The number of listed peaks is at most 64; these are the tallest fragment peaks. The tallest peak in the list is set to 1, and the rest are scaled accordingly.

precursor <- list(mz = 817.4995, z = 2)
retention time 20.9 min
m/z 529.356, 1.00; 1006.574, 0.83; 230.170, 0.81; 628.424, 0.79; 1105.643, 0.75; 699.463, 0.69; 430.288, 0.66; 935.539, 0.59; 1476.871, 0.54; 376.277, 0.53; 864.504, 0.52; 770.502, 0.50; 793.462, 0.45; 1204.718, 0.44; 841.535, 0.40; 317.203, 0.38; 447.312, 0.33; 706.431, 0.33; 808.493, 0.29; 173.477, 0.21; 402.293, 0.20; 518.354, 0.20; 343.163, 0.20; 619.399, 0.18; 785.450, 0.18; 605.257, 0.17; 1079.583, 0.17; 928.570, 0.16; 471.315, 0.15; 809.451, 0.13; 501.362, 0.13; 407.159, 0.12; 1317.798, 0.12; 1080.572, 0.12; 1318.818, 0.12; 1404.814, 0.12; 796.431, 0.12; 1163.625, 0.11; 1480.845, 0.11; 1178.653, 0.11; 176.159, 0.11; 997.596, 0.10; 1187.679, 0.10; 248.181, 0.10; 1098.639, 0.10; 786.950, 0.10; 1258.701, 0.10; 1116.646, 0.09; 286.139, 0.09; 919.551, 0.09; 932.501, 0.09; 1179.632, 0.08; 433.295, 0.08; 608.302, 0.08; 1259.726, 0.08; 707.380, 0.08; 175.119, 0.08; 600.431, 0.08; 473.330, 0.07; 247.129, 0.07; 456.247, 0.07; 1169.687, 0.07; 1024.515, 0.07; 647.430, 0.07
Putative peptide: (+229.16)-SIVVAAASSTAAK(+229.16)
Confidence: confident
Modifications: a TMT 6/10/11-plex tag on the N-terminus and a TMT 6/10/11-plex tag on K13; Chemical formula: C66[13C]8H130N16[15N]2O22; Error: +1.7 ppm; Explained intensity: 74%; Bond coverage: 12 of 12; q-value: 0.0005
Assignments: 230.17 is intact tag; 317.20 is b1; 376.28 is y1; 402.29 is a2; 430.29 is b2; 447.31 is y2; 501.36 is a3; 518.35 is y3; 529.36 is b3; 600.43 is a4; 619.40 is y4; 628.42 is b4; 699.46 is b5; 706.43 is y5; 770.50 is b6; 793.46 is y6; 808.49 is precursor-H2O^2; 841.54 is b7; 864.50 is y7; 928.57 is b8; 935.54 is y8; 997.60 is b9-H2O; 1006.57 is y9; 1098.64 is b10-H2O; 1105.64 is y10; 1116.65 is b10; 1169.69 is b11-H2O; 1187.68 is b11; 1204.72 is y11; 1317.80 is y12

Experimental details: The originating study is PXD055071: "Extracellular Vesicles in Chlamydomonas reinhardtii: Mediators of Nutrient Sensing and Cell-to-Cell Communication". Sample: Chlamydomonas reinhardtii. The study examines extracellular vesicles released by the green microalga Chlamydomonas reinhardtii at different growth stages and under nitrogen depletion. EV proteomes were compared across logarithmic growth, nitrogen depletion and plateau (stationary) stage cultures, each in triplicate. Experimental condition: material: extracellular vesicles from culture medium. The sample was digested using trypsin. Fragmentation by HCD; spectra measured on Orbitrap Fusion.